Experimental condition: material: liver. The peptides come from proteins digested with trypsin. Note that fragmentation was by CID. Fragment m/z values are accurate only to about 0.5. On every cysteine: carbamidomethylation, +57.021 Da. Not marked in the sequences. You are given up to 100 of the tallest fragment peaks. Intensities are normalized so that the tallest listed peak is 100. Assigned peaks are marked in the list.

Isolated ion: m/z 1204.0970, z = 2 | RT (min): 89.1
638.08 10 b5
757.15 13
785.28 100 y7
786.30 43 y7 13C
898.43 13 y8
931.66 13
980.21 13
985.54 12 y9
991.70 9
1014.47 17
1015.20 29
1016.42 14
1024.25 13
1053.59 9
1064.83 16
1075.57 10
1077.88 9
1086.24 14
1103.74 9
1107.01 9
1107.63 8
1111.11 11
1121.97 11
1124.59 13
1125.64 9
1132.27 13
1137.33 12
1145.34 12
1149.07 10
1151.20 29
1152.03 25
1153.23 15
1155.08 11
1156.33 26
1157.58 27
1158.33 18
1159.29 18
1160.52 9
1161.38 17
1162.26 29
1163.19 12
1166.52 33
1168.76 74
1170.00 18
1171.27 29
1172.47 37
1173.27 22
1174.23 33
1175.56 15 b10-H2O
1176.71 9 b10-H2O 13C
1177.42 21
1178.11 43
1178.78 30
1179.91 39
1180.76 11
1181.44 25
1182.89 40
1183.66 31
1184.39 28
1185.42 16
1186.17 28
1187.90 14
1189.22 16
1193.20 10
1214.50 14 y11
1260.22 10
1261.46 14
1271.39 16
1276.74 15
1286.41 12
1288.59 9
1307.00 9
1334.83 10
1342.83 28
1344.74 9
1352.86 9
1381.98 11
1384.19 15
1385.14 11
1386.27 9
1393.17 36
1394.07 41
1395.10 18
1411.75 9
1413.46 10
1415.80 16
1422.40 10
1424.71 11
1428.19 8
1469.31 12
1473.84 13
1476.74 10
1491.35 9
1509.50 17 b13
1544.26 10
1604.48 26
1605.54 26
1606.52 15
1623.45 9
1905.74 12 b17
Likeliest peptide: (+42.01)-MDSYVIQTNVNDSLPSVLDVR
Probability correct: 0.90
Modifications: acetylation on the N-terminus; Monoisotopic mass: 2406.1737 Da; Precursor error: +2.4 ppm; Intensity explained: 13%; Bonds covered: 6 of 20; Measured neutral mass: 2406.179 Da